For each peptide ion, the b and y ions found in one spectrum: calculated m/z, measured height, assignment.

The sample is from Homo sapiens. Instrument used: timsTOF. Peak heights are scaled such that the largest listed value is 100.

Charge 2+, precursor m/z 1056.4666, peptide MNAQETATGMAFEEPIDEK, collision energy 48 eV
391.182 / 64 = y3; 504.266 / 92 = y4; 601.319 / 86 = y5; 730.362 / 100 = y6; 859.404 / 74 = y7;
1006.473 / 62 = y8; 1077.510 / 62 = y9; 1208.550 / 47 = y10; 1265.572 / 92 = y11; 1366.620 / 39 = y12

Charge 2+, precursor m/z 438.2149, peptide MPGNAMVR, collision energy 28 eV
274.187 / 42 = y2; 405.228 / 43 = y3; 471.202 / 27 = b5; 476.265 / 43 = y4; 590.308 / 18 = y5;
647.329 / 100 = y6; 744.382 / 47 = y7

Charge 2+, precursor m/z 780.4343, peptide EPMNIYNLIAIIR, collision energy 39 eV
358.143 / 99 = b3; 401.287 / 14 = y3; 472.186 / 92 = b4; 472.324 / 82 = y4; 585.408 / 26 = y5;
698.492 / 85 = y6; 748.333 / 27 = b6; 812.535 / 95 = y7; 862.376 / 12 = b7; 975.599 / 100 = y8;
1088.683 / 73 = y9; 1202.726 / 46 = y10

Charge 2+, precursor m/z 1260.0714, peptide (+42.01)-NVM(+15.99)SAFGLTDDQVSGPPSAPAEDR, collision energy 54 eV
587.278 / 100 = y5; 658.315 / 92 = y6; 745.348 / 47 = y7; 765.324 / 56 = b7; 939.453 / 46 = y9;
996.474 / 73 = y10; 1083.506 / 52 = y11; 1310.634 / 86 = y13; 1641.735 / 30 = y16

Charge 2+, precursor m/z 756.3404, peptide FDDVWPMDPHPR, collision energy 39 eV
378.130 / 62 = b3; 477.198 / 29 = b4; 506.283 / 95 = y4; 621.310 / 10 = y5; 663.277 / 32 = b5;
752.351 / 5 = y6; 849.404 / 100 = y7; 891.371 / 17 = b7; 1035.483 / 26 = y8

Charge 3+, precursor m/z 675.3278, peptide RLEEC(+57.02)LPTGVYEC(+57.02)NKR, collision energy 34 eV
435.200 / 73 = y6++; 528.278 / 100 = b4; 577.287 / 41 = y4; 578.295 / 26 = b10++; 612.296 / 25 = y10++;
688.308 / 73 = b5; 706.330 / 14 = y5; 801.392 / 34 = b6; 869.393 / 43 = y6; 999.493 / 19 = b8;
1025.483 / 57 = y8; 1056.514 / 35 = b9; 1126.531 / 35 = y9; 1155.583 / 35 = b10

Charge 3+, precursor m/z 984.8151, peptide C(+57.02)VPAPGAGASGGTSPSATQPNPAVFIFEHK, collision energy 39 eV
544.300 / 25 = y9++; 560.283 / 23 = y4; 649.848 / 100 = y11++; 673.367 / 14 = y5; 820.435 / 26 = y6;
843.436 / 48 = y15++; 919.504 / 29 = y7; 935.478 / 37 = y17++; 982.441 / 10 = b12; 1014.513 / 13 = y19++;
1086.540 / 14 = y21++; 1087.594 / 20 = y9; 1150.569 / 13 = y23++; 1214.598 / 34 = y25++; 1263.125 / 25 = y26++

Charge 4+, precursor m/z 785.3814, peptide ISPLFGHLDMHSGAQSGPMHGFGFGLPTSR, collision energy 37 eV
298.176 / 49 = b3; 411.260 / 54 = b4; 460.251 / 56 = y4; 558.329 / 45 = b5; 573.336 / 36 = y5;
630.357 / 88 = y6; 668.329 / 57 = b12++; 702.348 / 56 = y13++; 730.859 / 74 = y14++; 774.375 / 54 = y15++;
777.425 / 39 = y7; 834.447 / 65 = y8; 838.404 / 77 = y16++; 902.433 / 61 = y18++; 945.949 / 72 = y19++;
981.515 / 44 = y9; 982.461 / 77 = b19++; 1014.479 / 100 = y20++; 1038.537 / 75 = y10; 1111.560 / 22 = b10;
1175.596 / 65 = y11; 1194.055 / 71 = y23++

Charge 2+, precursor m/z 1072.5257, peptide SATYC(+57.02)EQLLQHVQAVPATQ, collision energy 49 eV
319.161 / 43 = y3; 416.214 / 100 = y4; 515.282 / 69 = y5; 586.320 / 56 = y6; 712.261 / 31 = b6;
950.505 / 57 = y9; 953.403 / 53 = b8; 1191.648 / 27 = y11; 1430.673 / 36 = b12

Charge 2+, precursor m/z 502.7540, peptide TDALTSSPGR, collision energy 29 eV
217.082 / 56 = b2; 416.225 / 63 = y4; 502.251 / 88 = b5; 503.257 / 56 = y5; 604.305 / 50 = y6;
717.389 / 100 = y7; 788.426 / 44 = y8; 903.453 / 71 = y9

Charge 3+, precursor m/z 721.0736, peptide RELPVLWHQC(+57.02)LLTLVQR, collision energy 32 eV
286.151 / 47 = b2; 399.235 / 91 = b3; 447.763 / 96 = b7++; 515.330 / 68 = y4; 516.293 / 87 = b8++;
565.821 / 83 = y9++; 580.322 / 91 = b9++; 616.378 / 67 = y5; 634.351 / 100 = y10++; 660.338 / 22 = b10++;
708.440 / 43 = b6; 716.880 / 49 = b11++; 729.462 / 91 = y6; 842.546 / 48 = y7; 880.487 / 29 = b14++;
894.520 / 61 = b7; 1002.576 / 68 = y8; 1031.578 / 46 = b8; 1130.635 / 22 = y9

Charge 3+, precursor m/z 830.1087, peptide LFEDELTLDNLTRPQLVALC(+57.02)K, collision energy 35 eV
261.160 / 46 = b2; 307.143 / 65 = y2; 390.202 / 30 = b3; 416.241 / 17 = y7++; 420.228 / 42 = y3;
464.768 / 39 = y8++; 491.265 / 60 = y4; 505.229 / 26 = b4; 542.818 / 47 = y9++; 590.333 / 52 = y5;
593.342 / 41 = y10++; 634.272 / 72 = b5; 703.417 / 55 = y6; 706.906 / 52 = y12++; 747.356 / 17 = b6;
764.419 / 39 = y13++; 780.899 / 30 = b13++; 820.961 / 53 = y14++; 829.425 / 46 = b14++; 848.404 / 24 = b7;
871.485 / 100 = y15++; 893.455 / 51 = b15++; 928.027 / 98 = y16++; 928.528 / 64 = y8; 961.488 / 36 = b8;
992.548 / 48 = y17++; 1035.049 / 45 = b18++; 1050.062 / 54 = y18++; 1114.583 / 57 = y19++; 1171.607 / 16 = b20++;
1188.117 / 27 = y20++; 1404.689 / 13 = b12

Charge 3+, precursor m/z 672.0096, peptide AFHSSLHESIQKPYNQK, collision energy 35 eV
356.172 / 82 = b3; 389.216 / 65 = y6++; 390.693 / 76 = b7++; 443.204 / 34 = b4; 498.730 / 94 = b9++;
530.236 / 36 = b5; 552.278 / 31 = y4; 617.825 / 54 = y10++; 643.320 / 35 = b6; 649.330 / 100 = y5;
686.354 / 36 = y11++; 742.896 / 54 = y12++; 777.425 / 35 = y6; 780.379 / 58 = b7; 786.412 / 81 = y13++;
829.928 / 78 = y14++; 870.429 / 49 = b15++; 898.458 / 97 = y15++; 905.484 / 29 = y7; 996.453 / 82 = b9;
1018.568 / 56 = y8; 1105.600 / 61 = y9; 1109.537 / 36 = b10

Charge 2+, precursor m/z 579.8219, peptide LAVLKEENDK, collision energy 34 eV
284.197 / 20 = b3; 505.225 / 24 = y4; 634.268 / 100 = y5; 762.363 / 21 = y6; 875.447 / 50 = y7;
897.504 / 4 = b8; 974.515 / 31 = y8; 1012.531 / 25 = b9; 1045.552 / 25 = y9